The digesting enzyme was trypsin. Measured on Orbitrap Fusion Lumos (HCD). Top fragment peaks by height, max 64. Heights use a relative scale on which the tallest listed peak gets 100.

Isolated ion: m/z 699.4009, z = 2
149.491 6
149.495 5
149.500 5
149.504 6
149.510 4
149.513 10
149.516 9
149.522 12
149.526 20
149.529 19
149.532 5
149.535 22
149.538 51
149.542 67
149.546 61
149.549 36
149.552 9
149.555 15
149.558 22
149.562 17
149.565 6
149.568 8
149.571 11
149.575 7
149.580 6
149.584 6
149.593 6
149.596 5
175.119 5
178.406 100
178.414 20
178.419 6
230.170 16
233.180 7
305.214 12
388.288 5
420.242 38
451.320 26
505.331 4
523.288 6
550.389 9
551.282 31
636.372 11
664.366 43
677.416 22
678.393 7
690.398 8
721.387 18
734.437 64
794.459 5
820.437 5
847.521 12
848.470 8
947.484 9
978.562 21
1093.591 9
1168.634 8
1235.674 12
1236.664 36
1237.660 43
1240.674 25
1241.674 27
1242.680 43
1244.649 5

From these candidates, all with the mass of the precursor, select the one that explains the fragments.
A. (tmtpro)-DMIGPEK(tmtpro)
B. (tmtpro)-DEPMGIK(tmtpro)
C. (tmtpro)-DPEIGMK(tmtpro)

Best fit: A

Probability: 0.98
Fragment annotation: 451.320 y1, 677.416 y3, 734.437 y4, 847.521 y5, 978.562 y6, 420.242 b1, 551.282 b2, 664.366 b3, 721.387 b4, 947.484 b6, 523.288 a2, 636.372 a3, 690.398 parent-H2O 2+, 305.214 tag ion